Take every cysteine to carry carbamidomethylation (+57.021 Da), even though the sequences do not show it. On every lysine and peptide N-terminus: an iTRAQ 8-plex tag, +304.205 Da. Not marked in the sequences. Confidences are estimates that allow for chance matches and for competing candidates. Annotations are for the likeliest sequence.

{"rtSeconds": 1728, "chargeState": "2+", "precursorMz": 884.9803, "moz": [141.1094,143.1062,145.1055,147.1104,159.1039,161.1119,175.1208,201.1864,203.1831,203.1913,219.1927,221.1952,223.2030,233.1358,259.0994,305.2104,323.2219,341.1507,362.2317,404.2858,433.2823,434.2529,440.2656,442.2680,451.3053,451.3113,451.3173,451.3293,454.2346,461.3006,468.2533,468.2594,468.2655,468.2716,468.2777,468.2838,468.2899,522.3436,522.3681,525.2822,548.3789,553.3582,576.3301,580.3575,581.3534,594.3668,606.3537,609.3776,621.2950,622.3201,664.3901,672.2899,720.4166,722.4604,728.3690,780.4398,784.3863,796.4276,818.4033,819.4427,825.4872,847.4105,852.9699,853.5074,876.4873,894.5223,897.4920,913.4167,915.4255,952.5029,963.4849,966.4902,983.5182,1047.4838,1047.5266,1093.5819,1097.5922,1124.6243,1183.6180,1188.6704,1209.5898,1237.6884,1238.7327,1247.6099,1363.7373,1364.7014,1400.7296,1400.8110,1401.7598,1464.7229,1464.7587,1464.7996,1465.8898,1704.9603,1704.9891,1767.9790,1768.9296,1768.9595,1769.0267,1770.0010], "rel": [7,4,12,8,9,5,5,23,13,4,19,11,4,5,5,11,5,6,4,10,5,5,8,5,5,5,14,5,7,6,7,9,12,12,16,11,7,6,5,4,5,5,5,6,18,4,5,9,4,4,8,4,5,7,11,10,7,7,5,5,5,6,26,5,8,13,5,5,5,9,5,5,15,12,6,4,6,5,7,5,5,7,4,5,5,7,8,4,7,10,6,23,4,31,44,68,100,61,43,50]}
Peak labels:
y_1 +K: 451.3173
y_2 +A: 522.3436
y_3 +S: 609.3776
y_4 +I: 722.4604
y_6 +GD: 894.5223
b_1 +Y: 468.2777
b_2 +L: 581.3534
b_6: 1047.5266
b_8 +IS: 1247.6099
y_8-CH4SO: 1124.6243
b_3-CH4SO: 664.3901
b_8-CH4SO: 1183.6180
a_2: 553.3582
p-NH3(2+): 876.4873
p: 1768.9595
cleaved tag: 305.2104
First choice: YLM[Oxidation]FGDISAK
P(correct): 0.90
Alternative assignments: nothing close
PTMs: oxidation on M3; Formula: C67[13C]14H129N17[15N]2O22S; Precursor error: -13.0 ppm; Matched intensity: 18%; Cleavages seen: 7 of 9; Neutral mass: 1767.946 Da

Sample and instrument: The specimen is from Arachis hypogaea. Recorded for this sample: run type: fraction series; material: shell; extract: high-pH reversed-phase peptide fraction; itraq channels: mixed treatment conditions. Enzymatic digestion was performed using trypsin. Spectra from TripleTOF 5600.